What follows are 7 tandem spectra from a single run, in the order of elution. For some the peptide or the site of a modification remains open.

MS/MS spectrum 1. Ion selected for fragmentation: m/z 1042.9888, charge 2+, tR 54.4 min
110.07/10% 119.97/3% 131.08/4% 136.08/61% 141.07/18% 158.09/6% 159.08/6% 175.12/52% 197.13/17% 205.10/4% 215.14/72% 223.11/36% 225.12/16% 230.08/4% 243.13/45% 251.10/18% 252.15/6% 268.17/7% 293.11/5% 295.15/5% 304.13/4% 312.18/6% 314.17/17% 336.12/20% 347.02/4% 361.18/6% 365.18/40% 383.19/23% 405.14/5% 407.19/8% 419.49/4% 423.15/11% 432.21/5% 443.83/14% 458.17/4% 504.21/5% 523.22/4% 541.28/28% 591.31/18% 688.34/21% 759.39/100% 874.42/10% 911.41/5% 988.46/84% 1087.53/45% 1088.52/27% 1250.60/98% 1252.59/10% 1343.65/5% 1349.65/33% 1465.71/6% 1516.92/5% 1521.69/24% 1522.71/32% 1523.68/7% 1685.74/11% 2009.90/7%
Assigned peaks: 175.12 -> y1 +R, 312.18 -> y2 +H, 541.28 -> y5 +GTA, 688.34 -> y6 +F, 759.39 -> y7 +A, 874.42 -> y8 +D, 988.46 -> y9 +N, 1087.53 -> y10 +V, 1250.60 -> y11 +Y, 1349.65 -> y12 +V, 1521.69 -> y14 +GD, 243.13 -> b2 +EL, 314.17 -> b3 +A, 158.09 -> y1-NH3, 295.15 -> y2-NH3, 225.12 -> b2-H2O, 383.19 -> b4-H2O, 1685.74 -> b16-NH3, 215.14 -> a2, 131.08 -> internal-AS-CO, 141.07 -> internal-AS-H2O, 159.08 -> internal-AS, 205.10 -> internal-FG, 223.11 -> internal-SY-CO, 230.08 -> internal-ND, 251.10 -> internal-SY, 336.12 -> internal-YGD, 423.15 -> internal-SYGD, 110.07 -> Imm-H, 136.08 -> Imm-Y
Best candidate: ELASYGDVYVNDAFGTAHR (prob. 99%)

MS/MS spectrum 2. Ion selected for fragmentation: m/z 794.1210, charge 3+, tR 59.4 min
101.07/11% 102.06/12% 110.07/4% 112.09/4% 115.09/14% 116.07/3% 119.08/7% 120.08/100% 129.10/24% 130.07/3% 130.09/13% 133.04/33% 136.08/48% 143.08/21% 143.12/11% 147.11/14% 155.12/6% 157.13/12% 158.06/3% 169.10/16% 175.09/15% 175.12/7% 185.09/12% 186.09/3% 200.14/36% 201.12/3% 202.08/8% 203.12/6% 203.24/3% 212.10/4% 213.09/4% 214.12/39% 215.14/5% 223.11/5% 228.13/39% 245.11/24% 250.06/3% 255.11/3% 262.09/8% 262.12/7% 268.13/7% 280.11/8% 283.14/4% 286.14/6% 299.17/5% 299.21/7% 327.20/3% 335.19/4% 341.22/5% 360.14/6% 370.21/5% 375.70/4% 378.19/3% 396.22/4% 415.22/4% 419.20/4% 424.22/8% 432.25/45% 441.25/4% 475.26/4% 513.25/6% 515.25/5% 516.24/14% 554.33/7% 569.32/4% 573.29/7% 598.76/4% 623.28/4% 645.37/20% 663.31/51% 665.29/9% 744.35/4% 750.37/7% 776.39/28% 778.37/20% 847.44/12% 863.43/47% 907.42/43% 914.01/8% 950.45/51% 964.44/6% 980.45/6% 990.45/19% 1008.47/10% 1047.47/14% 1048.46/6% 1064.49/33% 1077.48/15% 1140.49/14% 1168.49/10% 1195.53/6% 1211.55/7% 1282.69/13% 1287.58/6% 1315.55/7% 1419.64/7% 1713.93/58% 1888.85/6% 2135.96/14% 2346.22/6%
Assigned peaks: 147.11 -> y1 +K, 335.19 -> y3 +ST, 432.25 -> y4 +P, 1713.93 -> y18, 914.01 -> y19 2+ +I, 143.08 -> b2 +AA, 214.12 -> b3 +A, 327.20 -> b4 +I, 441.25 -> b5 +N, 554.33 -> b6 +I, 129.10 -> y1-H2O, 130.09 -> y1-NH3, 116.07 -> y2-NH3 2+, 415.22 -> y4-NH3, 424.22 -> b5-NH3, 115.09 -> a2, 299.21 -> a4, 102.06 -> Imm-E
Best candidate: AAAINIIPSTTGAAKAVGEVLPSTK (prob. 90%)
Likely interfering peptide: YSERELETC[+57.0215]FNSSLFRDPE, charge 3, m/z 793.69; its peaks: 245.11 -> y2, 360.14 -> y3, 516.24 -> y4, 663.31 -> y5, 665.29 -> b5, 776.39 -> y6, 778.37 -> b6, 863.43 -> y7, 907.42 -> b7, 950.45 -> y8, 1008.47 -> b8, 1168.49 -> b9

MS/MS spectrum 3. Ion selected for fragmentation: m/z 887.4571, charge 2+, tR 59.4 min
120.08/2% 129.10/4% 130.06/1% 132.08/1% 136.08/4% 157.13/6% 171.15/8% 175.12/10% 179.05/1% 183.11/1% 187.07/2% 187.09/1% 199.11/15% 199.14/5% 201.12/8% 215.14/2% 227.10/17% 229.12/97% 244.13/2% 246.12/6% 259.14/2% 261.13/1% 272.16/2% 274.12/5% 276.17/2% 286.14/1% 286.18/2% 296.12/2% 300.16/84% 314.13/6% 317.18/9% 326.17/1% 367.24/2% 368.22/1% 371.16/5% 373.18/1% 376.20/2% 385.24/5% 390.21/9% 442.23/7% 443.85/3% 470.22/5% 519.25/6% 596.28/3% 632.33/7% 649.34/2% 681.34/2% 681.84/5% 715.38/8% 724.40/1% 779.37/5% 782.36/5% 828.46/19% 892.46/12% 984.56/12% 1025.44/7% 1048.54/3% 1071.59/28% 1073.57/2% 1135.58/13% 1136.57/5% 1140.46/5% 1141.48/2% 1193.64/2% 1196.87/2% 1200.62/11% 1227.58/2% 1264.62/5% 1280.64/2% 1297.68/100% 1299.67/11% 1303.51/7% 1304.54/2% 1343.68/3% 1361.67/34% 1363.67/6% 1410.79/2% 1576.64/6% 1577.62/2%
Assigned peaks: 175.12 -> y1 +R, 276.17 -> y2 +T, 390.21 -> y3 +N, 519.25 -> y4 +E, 632.33 -> y5 +L, 779.37 -> y6 +M[+15.9949], 892.46 -> y7 +L, 1048.54 -> y9 +GV, 1135.58 -> y10 +S, 1264.62 -> y11 +E, 1361.67 -> y12 +P, 681.34 -> y12 2+, 229.12 -> b2 +ID, 300.16 -> b3 +A, 259.14 -> y2-NH3, 373.18 -> y3-NH3, 715.38 -> y6-CH4SO, 828.46 -> y7-CH4SO, 1071.59 -> y10-CH4SO, 1200.62 -> y11-CH4SO, 1297.68 -> y12-CH4SO, 1343.68 -> y12-H2O, 649.34 -> y12-CH4SO 2+, 201.12 -> a2, 272.16 -> a3, 187.07 -> internal-DA, 199.11 -> internal-PE-CO, 227.10 -> internal-PE, 244.13 -> internal-SGV, 261.13 -> internal-LM[+15.9949], 296.12 -> internal-PES-H2O, 314.13 -> internal-PES, 371.16 -> internal-PESG, 470.22 -> internal-PESGV
Best candidate: IDALPESGVLM[+15.9949]LENTR (prob. 99%)
Likely interfering peptide: VVSWYDNEWGYSNR, charge 2, m/z 887.90; its peaks: 199.14 -> b2, 286.18 -> b3, 376.20 -> y3, 596.28 -> y5, 782.36 -> y6, 1025.44 -> y8, 1576.64 -> y12

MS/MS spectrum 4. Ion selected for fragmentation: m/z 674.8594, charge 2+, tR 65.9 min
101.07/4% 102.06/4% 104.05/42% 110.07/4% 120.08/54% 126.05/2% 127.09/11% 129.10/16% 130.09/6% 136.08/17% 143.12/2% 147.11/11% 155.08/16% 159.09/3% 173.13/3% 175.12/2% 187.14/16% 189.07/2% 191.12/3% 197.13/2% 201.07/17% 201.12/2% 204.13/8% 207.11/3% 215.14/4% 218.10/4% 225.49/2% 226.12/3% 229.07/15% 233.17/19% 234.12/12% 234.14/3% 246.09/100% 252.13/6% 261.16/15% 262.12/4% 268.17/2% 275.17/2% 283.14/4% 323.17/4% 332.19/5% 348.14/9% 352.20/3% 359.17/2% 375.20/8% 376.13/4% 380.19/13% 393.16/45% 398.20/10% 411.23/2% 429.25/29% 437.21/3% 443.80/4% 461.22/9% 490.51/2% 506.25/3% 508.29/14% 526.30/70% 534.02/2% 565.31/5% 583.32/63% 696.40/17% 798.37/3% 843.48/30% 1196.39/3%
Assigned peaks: 147.11 -> y1 +K, 204.13 -> y2 +G, 275.17 -> y3 +A, 332.19 -> y4 +G, 429.25 -> y5 +P, 526.30 -> y6 +P, 583.32 -> y7 +G, 696.40 -> y8 +L, 843.48 -> y9 +F, 246.09 -> b2 +MN, 393.16 -> b3 +F, 506.25 -> b4 +I, 129.10 -> y1-H2O, 130.09 -> y1-NH3, 229.07 -> b2-NH3, 376.13 -> b3-NH3, 218.10 -> a2, 127.09 -> internal-GP-CO, 155.08 -> internal-GP, 226.12 -> internal-PGA, 233.17 -> internal-FI-CO, 234.12 -> internal-NF-CO, 252.13 -> internal-GPP, 261.16 -> internal-FI, 262.12 -> internal-NF, 268.17 -> internal-LGP, 283.14 -> internal-PGAG, 323.17 -> internal-PPGA, 375.20 -> internal-NFI, 380.19 -> internal-PPGAG, 104.05 -> Imm-M, 120.08 -> Imm-F
Best candidate: MNFIFLGPPGAGK (prob. 99%)

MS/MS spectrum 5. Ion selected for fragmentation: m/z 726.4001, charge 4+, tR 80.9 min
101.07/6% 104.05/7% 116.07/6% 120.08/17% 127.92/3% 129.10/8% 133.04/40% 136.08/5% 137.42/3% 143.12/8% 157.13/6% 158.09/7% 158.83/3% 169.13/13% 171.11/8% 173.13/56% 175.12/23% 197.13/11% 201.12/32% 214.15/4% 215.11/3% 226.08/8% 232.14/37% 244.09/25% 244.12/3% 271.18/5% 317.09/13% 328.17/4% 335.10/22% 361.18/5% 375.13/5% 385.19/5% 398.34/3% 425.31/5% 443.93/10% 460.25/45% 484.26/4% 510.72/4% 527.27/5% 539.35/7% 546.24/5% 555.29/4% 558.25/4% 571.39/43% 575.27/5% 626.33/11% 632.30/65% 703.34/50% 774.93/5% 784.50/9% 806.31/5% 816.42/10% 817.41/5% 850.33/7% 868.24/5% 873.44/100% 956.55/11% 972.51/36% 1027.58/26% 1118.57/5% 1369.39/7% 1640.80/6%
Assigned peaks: 175.12 -> y1 +R, 571.39 -> y5, 784.50 -> y7 +NV, 956.55 -> y9 +GD, 1027.58 -> y10 +A, 201.12 -> b2 +TV, 158.09 -> y1-NH3, 271.18 -> y2-NH3, 873.44 -> b16-NH3 2+, 173.13 -> a2, 244.09 -> internal-AGD, 101.07 -> Imm-Q, 104.05 -> Imm-M, 120.08 -> Imm-F
Best candidate: TVVTGIEM[+15.9949]FNKLLDQGIAGDNVGLLLR (prob. 60%)

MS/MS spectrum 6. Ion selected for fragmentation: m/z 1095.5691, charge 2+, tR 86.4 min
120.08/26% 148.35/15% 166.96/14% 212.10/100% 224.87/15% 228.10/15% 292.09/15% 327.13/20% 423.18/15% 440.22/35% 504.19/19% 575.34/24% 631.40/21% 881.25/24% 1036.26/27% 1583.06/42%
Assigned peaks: 575.34 -> y5, 212.10 -> b2 +NP, 327.13 -> b3 +D, 440.22 -> b4 +I, 423.18 -> b4-NH3, 120.08 -> Imm-F
Best candidate: NPDILIFDEATSALDVISEK (prob. 60%)

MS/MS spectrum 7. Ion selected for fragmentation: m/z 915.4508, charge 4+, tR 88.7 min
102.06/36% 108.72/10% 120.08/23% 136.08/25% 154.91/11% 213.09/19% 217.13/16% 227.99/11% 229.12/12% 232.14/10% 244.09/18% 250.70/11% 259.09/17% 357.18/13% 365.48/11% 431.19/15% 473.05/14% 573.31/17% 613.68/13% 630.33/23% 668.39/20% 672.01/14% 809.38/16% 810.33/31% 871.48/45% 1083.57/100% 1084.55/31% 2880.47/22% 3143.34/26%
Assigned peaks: 232.14 -> y2 +GR, 573.31 -> y6, 630.33 -> y7 +G, 871.48 -> y10 +AGL, 1083.57 -> y12 +PD, 668.39 -> b6, 213.09 -> internal-PD, 229.12 -> internal-DL, 244.09 -> internal-NE, 259.09 -> internal-EE, 357.18 -> internal-LNE, 431.19 -> internal-PFGE, 102.06 -> Imm-E, 120.08 -> Imm-F, 136.08 -> Imm-Y
Best candidate: QIVVDLLNELPFGEYTDIEEEEPDAGLGNGGLGR (prob. 60%)

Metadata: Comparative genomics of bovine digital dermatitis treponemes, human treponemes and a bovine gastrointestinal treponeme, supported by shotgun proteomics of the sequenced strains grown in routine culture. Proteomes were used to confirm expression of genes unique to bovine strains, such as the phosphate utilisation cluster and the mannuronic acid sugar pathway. The protein sample was treated with trypsin for digestion. The data come from Q Exactive.